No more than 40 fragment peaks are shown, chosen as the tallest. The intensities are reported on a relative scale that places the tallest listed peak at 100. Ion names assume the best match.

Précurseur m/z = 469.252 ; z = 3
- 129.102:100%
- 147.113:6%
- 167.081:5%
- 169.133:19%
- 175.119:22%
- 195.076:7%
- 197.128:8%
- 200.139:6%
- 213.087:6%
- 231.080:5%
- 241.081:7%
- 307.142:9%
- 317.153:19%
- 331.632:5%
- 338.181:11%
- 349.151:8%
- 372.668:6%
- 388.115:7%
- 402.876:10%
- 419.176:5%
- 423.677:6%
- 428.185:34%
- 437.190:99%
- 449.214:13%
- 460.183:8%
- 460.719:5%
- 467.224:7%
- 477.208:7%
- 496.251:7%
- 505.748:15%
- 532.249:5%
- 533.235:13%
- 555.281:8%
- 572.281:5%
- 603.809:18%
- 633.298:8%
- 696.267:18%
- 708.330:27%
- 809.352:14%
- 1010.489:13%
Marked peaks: [(175.119, "y1+"), (338.181, "y2+"), (496.251, "y4+"), (708.330, "y6+"), (1010.489, "y9+"), (505.748, "y9++"), (555.281, "y10++"), (603.809, "y11++"), (402.876, "y11+++"), (200.139, "b2+")]
Candidate peptides:
1. AKPVSSKPDSAYR (confidence 99%)
PTMs: none; Molecular formula: C61H100N18O20; Backbone bonds with an ion: 7 of 12; Organism: Mus musculus; Order taken from the database: A1-K2, S5-K7, P8-D9, S10-A11

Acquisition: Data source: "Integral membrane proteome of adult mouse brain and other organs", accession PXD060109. Sample species: Mus musculus. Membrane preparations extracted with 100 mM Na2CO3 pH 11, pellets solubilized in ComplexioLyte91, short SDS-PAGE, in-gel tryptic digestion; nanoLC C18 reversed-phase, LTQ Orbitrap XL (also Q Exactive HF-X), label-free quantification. Recorded for this sample: genotype: wild type; material: bladder; extract: integral membrane fraction (carbonate-extracted); time: adult. Protease: trypsin.